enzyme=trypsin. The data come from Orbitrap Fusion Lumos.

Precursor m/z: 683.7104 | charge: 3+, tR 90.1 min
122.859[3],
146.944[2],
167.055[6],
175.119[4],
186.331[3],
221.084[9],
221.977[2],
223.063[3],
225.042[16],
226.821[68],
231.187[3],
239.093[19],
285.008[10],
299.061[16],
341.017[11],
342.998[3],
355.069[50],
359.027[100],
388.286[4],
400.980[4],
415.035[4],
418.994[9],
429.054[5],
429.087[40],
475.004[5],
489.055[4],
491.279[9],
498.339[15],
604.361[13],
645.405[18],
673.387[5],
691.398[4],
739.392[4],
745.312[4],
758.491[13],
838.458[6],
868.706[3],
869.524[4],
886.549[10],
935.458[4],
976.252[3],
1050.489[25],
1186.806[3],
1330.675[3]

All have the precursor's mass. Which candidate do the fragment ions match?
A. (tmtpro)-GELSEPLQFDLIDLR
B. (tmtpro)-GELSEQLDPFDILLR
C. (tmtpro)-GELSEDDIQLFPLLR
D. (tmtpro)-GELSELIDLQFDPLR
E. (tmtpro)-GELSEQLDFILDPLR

(tmtpro)-GELSEDDIQLFPLLR (C). Looking at matched b and y ions, we get 4 for A, 4 for B, 10 for C, 4 for D and 4 for E.

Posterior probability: 0.99
Peak assignments: 175.12 -> y1, 498.34 -> y4, 645.41 -> y5, 758.49 -> y6, 886.55 -> y7, 491.28 -> b2, 604.36 -> b3, 691.40 -> b4, 935.46 -> b6, 1050.49 -> b7, 869.52 -> y7-NH3, 673.39 -> b4-H2O